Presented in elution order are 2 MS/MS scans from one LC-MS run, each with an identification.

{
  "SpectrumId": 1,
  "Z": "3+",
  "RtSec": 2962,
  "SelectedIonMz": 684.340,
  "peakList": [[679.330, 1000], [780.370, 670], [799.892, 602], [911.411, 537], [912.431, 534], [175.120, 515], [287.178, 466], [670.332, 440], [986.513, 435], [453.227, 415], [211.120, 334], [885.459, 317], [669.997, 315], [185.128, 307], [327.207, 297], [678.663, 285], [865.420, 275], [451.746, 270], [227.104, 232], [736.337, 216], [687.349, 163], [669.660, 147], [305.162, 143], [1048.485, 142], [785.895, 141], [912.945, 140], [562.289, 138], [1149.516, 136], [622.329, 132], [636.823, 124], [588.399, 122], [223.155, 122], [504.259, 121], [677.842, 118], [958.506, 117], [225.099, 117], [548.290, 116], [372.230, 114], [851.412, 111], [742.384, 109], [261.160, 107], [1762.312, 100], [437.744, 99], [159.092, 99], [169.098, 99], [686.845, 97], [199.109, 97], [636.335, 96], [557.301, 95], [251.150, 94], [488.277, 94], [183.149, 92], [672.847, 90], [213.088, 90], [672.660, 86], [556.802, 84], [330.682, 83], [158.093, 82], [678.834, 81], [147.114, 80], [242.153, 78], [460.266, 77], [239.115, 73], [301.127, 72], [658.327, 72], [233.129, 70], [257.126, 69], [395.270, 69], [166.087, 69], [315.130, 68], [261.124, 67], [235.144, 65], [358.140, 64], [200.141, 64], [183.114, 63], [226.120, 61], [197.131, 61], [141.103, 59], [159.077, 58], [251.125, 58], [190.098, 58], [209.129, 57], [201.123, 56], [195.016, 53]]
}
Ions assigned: 175.120 y1 | 453.227 y3 | 679.330 y5 | 780.370 y6 | 911.411 y7 | 1048.485 y8 | 1149.516 y9 | 912.431 y14²⁺ | 504.259 b4 | 330.682 b5²⁺ | 451.746 b7²⁺ | 686.845 b11²⁺ | 799.892 b13²⁺ | 865.420 b14²⁺ | 158.093 y1-NH3 | 305.162 y2-NH3 | 211.120 b2-NH3 | 885.459 b7-NH3 | 986.513 b8-NH3 | 562.289 b9-NH3²⁺ | 677.842 b11-H2O²⁺ | 678.663 prec-NH3³⁺ | 199.109 internal TP | 227.104 internal PE | 239.115 internal TH | 358.140 internal PEM
Best hit: ARFERLETHMTPEMFR [0.99]
Calculated monoisotopic mass: 2049.9877 Da
Share of listed intensity explained: 53%

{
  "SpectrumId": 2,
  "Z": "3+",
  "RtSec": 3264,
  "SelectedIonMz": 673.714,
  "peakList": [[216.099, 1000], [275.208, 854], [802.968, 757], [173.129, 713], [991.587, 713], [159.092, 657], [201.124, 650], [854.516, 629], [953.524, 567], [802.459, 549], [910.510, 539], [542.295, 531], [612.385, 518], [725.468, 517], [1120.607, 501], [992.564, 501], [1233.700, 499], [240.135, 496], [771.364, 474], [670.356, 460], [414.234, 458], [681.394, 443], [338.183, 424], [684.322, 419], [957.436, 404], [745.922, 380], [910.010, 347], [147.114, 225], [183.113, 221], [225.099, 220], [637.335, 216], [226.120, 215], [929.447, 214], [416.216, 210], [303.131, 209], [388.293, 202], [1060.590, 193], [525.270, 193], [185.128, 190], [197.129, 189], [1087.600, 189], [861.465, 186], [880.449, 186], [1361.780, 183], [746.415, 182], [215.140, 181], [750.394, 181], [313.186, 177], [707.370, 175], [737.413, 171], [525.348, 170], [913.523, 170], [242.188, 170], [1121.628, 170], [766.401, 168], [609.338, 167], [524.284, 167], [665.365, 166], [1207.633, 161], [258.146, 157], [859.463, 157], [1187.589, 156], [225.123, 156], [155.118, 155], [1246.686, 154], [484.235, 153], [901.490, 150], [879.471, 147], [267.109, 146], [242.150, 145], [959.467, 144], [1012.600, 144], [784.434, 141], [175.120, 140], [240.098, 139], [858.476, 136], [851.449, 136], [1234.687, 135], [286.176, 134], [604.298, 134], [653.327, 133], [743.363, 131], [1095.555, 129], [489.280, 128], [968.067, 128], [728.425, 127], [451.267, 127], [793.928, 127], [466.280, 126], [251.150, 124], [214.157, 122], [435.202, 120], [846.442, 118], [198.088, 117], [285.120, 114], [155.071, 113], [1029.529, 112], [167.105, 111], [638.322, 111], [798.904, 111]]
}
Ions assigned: 147.114 y1 | 275.208 y2 | 388.293 y3 | 525.348 y4 | 612.385 y5 | 725.468 y6 | 854.516 y7 | 1120.607 y9 | 1233.700 y10 | 1361.780 y11 | 681.394 y11²⁺ | 745.922 y12²⁺ | 802.459 y13²⁺ | 910.010 y15²⁺ | 953.524 y16²⁺ | 201.124 b2 | 416.216 b4 | 737.413 y12-NH3²⁺ | 901.490 y15-NH3²⁺ | 183.113 b2-H2O | 173.129 a2 | 285.120 internal SSQ-H2O | 303.131 internal SSQ | 338.183 internal ISH | 451.267 internal ISHL | 466.280 internal SHLK | 910.510 y15²⁺ 13C
Best hit: LSSQIEKLEHEISHLKK [0.99]
Calculated monoisotopic mass: 2018.1160 Da
Share of listed intensity explained: 39%

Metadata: The sample derives from Homo sapiens. Experimental condition: material: cultured colon cancer cells; method: Q Exactive LC-MS/MS. Proteins were subjected to digestion with trypsin. Fragmented using HCD.